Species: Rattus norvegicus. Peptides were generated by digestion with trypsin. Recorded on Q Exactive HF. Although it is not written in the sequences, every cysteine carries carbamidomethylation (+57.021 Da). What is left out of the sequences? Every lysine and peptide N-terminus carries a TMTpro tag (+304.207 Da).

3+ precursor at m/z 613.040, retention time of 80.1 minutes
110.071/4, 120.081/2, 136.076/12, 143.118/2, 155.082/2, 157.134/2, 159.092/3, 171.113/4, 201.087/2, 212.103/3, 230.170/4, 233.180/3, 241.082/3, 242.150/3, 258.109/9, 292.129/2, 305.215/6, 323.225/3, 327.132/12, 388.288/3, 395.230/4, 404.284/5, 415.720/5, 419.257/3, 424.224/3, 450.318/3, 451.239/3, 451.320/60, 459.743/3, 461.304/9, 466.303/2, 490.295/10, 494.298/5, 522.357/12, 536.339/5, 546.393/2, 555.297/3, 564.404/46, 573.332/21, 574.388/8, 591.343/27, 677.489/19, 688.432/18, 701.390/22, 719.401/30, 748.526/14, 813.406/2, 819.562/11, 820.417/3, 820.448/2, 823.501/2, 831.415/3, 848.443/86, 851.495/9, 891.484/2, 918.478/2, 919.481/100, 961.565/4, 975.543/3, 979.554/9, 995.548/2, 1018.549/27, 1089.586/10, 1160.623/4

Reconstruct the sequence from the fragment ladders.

Given a precursor m/z of 613.040 and a charge of 3+, the neutral mass equals 1836.098 Da.

The y series is read from the C-terminus and starts from water plus a proton (19.018):
y1 451.320: +432.302 = K(+304.21)
y2 564.404: +113.084 = L/I
y3 677.489: +113.085 = L/I
y4 748.526: +71.037 = A
y5 819.562: +71.036 = A
Between the last y ion and the whole peptide (MH+): 1017.54 = a gap, left open

b series (read from the N-terminus; start 1.007, a proton):
b1 419.257: +418.250 = N with the terminal +304.21
b2 490.295: +71.038 = A
b3 591.343: +101.048 = T
b4 719.401: +128.058 = Q
b5 848.443: +129.042 = E
b6 919.481: +71.038 = A
b7 1018.549: +99.068 = V
b8 1089.586: +71.037 = A
b9 1160.623: +71.037 = A
Spacing between the final b ion and MH+ minus water: 658.47 = a gap, left open

The peptide NATQEAVAALLK is the match, with a theoretical mass of 1836.097 Da. The masses do not tell L from I, so that choice is not read from the ladders.

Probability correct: 99%
Fragment ions: {"919.481": "b(6)", "848.443": "b(5)", "451.320": "y(1)", "564.404": "y(2)", "719.401": "b(4)", "591.343": "b(3)", "1018.549": "b(7)", "701.390": "b(4)-H2O", "573.332": "b(3)-H2O", "677.489": "y(3)", "748.526": "y(4)", "819.562": "y(5)", "490.295": "b(2)", "1089.586": "b(8)", "258.109": "QE internal", "305.215": "tag ion", "171.113": "AV internal", "1160.623": "b(9)", "419.257": "b(1)", "831.415": "b(5)-NH3", "242.150": "AVA internal", "143.118": "AV-CO internal", "546.393": "y(2)-H2O", "891.484": "a(6)", "820.448": "a(5)", "201.087": "EA internal"}